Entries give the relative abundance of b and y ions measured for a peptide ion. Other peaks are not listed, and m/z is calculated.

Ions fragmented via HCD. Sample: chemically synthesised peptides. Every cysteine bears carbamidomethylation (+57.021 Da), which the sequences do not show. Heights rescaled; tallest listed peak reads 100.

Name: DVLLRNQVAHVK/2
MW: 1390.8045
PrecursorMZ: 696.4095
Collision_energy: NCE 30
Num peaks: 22
147.113 10 y1
215.103 5 b2
246.181 16 y2
328.187 4 b3
383.240 15 y3
420.240 4 b7++
454.277 9 y4
469.775 6 b8++
505.293 4 b9++
553.346 2 y5
573.823 100 b10++
589.362 5 y10++
597.372 2 b5
623.357 36 b11++
638.896 19 y11++
839.473 5 b7
938.542 13 b8
951.548 4 y8
1009.579 69 b9
1064.632 2 y9
1146.638 20 b10
1245.706 1 b11

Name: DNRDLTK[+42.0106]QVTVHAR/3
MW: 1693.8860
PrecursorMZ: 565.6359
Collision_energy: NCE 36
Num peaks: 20
175.119 19 y1
192.111 10 y3++
241.645 2 y4++
246.156 11 y2
292.169 8 y5++
341.703 2 y6++
383.215 26 y3
386.178 3 b3
443.225 11 b7++
482.283 32 y4
501.205 15 b4
507.254 2 b8++
583.331 100 y5
614.289 18 b5
682.399 62 y6
715.337 30 b6
810.458 38 y7
885.442 29 b7
980.564 5 y8
1013.501 23 b8

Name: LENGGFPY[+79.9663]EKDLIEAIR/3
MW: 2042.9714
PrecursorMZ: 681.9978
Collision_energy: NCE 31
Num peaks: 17
175.119 5 y1
243.134 17 b2
357.177 1 b3
359.240 5 y3
488.283 8 y4
601.367 6 y5
665.326 4 y10++
713.853 100 y11++
787.387 15 y12++
815.897 8 y13++
829.478 8 y7
844.408 18 y14++
901.430 25 y15++
965.951 4 y16++
1086.615 3 y9
1329.645 2 y10
1426.698 10 y11

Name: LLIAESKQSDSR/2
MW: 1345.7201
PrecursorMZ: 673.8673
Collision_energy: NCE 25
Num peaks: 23
175.119 2 y1
227.175 40 b2
262.151 100 y2
340.259 17 b3
377.178 2 y3
404.201 2 y7++
411.297 6 b4
464.210 8 y4
468.723 3 y8++
504.241 22 y9++
540.339 7 b5
560.783 73 y10++
592.269 15 y5
617.325 19 y11++
627.371 4 b6
720.363 12 y6
755.466 4 b7
807.396 29 y7
883.525 3 b8
936.438 27 y8
1007.475 43 y9
1085.584 61 b10
1120.559 23 y10

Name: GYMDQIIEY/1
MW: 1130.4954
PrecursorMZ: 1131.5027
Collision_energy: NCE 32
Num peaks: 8
182.081 5 y1
221.092 100 b2
311.124 5 y2
352.133 67 b3
467.159 92 b4
595.218 72 b5
708.302 71 b6
821.386 5 b7

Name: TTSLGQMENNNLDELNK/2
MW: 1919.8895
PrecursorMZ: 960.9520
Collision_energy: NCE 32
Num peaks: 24
147.113 31 y1
203.103 48 b2
261.156 100 y2
290.135 35 b3
374.240 62 y3
403.219 9 b4
460.240 11 b5
503.282 68 y4
588.299 14 b6
618.309 86 y5
719.339 11 b7
731.393 37 y6
759.846 5 y13++
816.388 9 y14++
845.436 37 y7
848.382 8 b8
859.904 5 y15++
959.479 51 y8
1073.522 85 y9
1202.565 83 y10
1333.605 97 y11
1461.664 17 y12
1518.685 58 y13
1631.769 5 y14

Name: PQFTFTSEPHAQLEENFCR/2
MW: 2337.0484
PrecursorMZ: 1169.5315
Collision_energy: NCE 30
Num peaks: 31
175.119 9 y1
226.119 68 b2
335.150 7 y2
373.187 35 b3
474.235 21 b4
482.218 7 y3
596.261 13 y4
621.303 6 b5
700.822 14 y11++
722.351 7 b6
725.304 18 y5
809.383 3 b7
854.346 17 y6
859.384 3 y14++
932.918 3 y15++
938.425 11 b8
967.430 16 y7
983.442 8 y16++
1056.976 18 y17++
1095.489 19 y8
1166.526 24 y9
1172.537 6 b10
1243.574 7 b11
1303.585 8 y10
1371.633 3 b12
1400.638 100 y11
1484.717 3 b13
1529.680 10 y12
1616.712 12 y13
1717.760 10 y14
1864.828 2 y15

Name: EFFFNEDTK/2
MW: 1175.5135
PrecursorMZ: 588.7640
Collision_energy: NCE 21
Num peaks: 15
147.113 9 y1
248.160 17 y2
277.118 39 b2
363.187 11 y3
377.174 10 y6++
424.187 9 b3
450.709 71 y7++
492.230 26 y4
524.243 6 y8++
571.255 15 b4
606.273 100 y5
753.341 98 y6
900.410 85 y7
929.368 2 b7
1047.478 2 y8